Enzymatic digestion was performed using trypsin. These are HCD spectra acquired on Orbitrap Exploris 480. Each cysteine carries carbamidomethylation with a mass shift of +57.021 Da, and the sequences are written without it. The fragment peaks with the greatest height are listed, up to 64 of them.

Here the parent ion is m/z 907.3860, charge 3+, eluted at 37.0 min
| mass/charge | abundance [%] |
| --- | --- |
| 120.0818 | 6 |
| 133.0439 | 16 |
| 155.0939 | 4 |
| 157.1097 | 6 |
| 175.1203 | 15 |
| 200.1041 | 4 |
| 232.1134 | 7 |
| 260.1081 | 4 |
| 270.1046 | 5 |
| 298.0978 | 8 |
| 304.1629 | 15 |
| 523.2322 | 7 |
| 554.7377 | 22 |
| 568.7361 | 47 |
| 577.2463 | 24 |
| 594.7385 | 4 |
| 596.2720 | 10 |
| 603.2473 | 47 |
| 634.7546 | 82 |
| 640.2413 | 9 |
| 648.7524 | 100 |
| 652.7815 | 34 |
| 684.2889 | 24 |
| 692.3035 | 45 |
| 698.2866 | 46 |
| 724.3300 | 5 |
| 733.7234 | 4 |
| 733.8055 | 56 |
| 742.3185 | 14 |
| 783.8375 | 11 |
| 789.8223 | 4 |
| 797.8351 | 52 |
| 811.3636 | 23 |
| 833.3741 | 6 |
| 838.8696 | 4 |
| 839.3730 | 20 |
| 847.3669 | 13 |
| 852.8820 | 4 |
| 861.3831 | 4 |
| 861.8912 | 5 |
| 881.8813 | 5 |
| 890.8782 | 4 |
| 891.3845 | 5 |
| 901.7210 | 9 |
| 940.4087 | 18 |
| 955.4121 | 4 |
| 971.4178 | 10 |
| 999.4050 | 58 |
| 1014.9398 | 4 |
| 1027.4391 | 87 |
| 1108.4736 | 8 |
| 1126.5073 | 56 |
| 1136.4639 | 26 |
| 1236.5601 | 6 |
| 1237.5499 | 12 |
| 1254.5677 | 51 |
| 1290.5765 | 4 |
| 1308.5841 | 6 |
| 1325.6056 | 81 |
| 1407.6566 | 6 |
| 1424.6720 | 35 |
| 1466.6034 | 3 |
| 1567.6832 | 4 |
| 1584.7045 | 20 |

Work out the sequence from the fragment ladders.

The uncharged mass of the precursor at m/z 907.3860 (3+) is 2719.136 Da.

From a start of water plus a proton (19.018), the y ions read from the C-terminal end:
y1 175.1203: +156.1025 = R
y2 304.1629: +129.0426 = E
y4 596.2720: +292.1091 = a mass that would fit E + Y
y5 724.3300: +128.0580 = Q
y6 811.3636: +87.0336 = S
y7 940.4087: +129.0451 = E
y8 1027.4391: +87.0304 = S
y9 1126.5073: +99.0682 = V
y10 1254.5677: +128.0604 = Q
y11 1325.6056: +71.0379 = A
y12 1424.6720: +99.0664 = V
y13 1584.7045: +160.0325 = C(+57.02)
Final y -> MH+: 1135.44 = an unread stretch

b ladder, starting at 1.007 for a proton, read from the N-terminus:
b? 692.3035: +691.2962 = an unread stretch
b? 839.3730: +147.0695 = F
b? 999.4050: +160.0320 = C(+57.02)
b? 1136.4639: +137.0589 = H
b? 1466.6034: +330.1395 = an unread stretch

So far the sequence reads [gap 691.2962]FCHCVAQVSESQ[gap 292.1091]ER, with masses in place of the unread parts.

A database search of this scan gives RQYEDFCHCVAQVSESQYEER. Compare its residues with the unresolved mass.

- RQYED: calculated 691.293, observed 691.2962
- YE: calculated 292.106, observed 292.1091
The whole peptide comes to 2719.139 Da, against 2719.136 measured.

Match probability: 99%
Annotated peaks:
  648.7524 b9²⁺
  1027.4391 y8
  1325.6056 y11
  999.4050 b7
  1126.5073 y9
  733.8055 b11²⁺
  797.8351 b12²⁺
  1254.5677 y10
  568.7361 b8²⁺
  698.2866 b10²⁺
  692.3035 b5
  1424.6720 y12
  1136.4639 b8
  811.3636 y6
  839.3730 b6
  1584.7045 y13
  940.4087 y7
  133.0439 immonium C(cam)
  175.1203 y1
  304.1629 y2
  847.3669 b13²⁺
  1237.5499 y10-NH3
  596.2720 y4
  640.2413 b9-NH3²⁺
  901.7210 precursor-NH3³⁺
  298.0978 internal CH
  1108.4736 a8
  232.1134 internal CV-CO
  1236.5601 y10-H2O
  120.0818 immonium F
  1308.5841 y11-NH3
  157.1097 y1-H2O
  1407.6566 y12-NH3
  861.8912 y14²⁺ isotope
  891.3845 b14²⁺ isotope
  270.1046 internal CH-CO
  724.3300 y5
  881.8813 b14-H2O²⁺
  1567.6832 y13-NH3
  260.1081 internal CV
  1014.9398 y16²⁺
  200.1041 internal AQ
  955.4121 b15²⁺
  861.3831 y14²⁺
  890.8782 b14²⁺
  1466.6034 b11